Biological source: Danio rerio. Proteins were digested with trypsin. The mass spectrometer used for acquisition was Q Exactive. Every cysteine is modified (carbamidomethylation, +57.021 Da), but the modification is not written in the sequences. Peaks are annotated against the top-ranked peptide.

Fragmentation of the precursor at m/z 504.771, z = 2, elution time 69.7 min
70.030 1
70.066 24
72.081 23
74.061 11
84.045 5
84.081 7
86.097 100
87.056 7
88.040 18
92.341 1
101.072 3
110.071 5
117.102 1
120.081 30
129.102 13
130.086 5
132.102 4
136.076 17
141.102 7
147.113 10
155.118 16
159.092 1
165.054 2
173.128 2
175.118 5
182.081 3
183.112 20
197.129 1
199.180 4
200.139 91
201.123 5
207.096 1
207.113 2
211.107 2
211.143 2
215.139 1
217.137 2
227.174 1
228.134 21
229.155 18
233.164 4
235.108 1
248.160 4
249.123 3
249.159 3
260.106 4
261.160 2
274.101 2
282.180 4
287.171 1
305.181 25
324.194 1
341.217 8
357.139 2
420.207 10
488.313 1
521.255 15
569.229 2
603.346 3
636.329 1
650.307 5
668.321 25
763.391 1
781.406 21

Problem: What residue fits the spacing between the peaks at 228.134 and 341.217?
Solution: The spacing comes out at 113.083. That corresponds to leucine or isoleucine (L/I), residue mass 113.084.

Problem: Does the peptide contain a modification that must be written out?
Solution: None.

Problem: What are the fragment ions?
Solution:
ion	m/z
y1 +K	147.113
y2 +T	248.160
y3 +G	305.181
y4 +D	420.207
y5 +T	521.255
y6 +F	668.321
y7 +L	781.406
b2 +NL	228.134
b3 +L	341.217
y1-H2O	129.102
y1-NH3	130.086
y3-H2O	287.171
y6-H2O	650.307
y7-H2O	763.391
b2-NH3	211.107
b3-NH3	324.194
a1	87.056
a2	200.139
internal LL-CO	199.180
internal LL	227.174
internal LF-CO	233.164
internal FT	249.123
internal LF	261.160
internal TDG	274.101
immonium T	74.061
immonium K-NH3	84.081
immonium L/I	86.097
immonium D	88.040
immonium F	120.081

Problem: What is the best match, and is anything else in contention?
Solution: NLLFTDGTK, probability 0.99

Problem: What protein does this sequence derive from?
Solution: Serotransferrin (tfa, B8JL43), residues 619 to 627.

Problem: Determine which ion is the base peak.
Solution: That peak, m/z 86.097, is immonium L/I: the immonium ion of leucine or isoleucine.

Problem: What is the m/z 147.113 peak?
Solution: m/z 147.113 is y1: the last residue (K), charge 1+.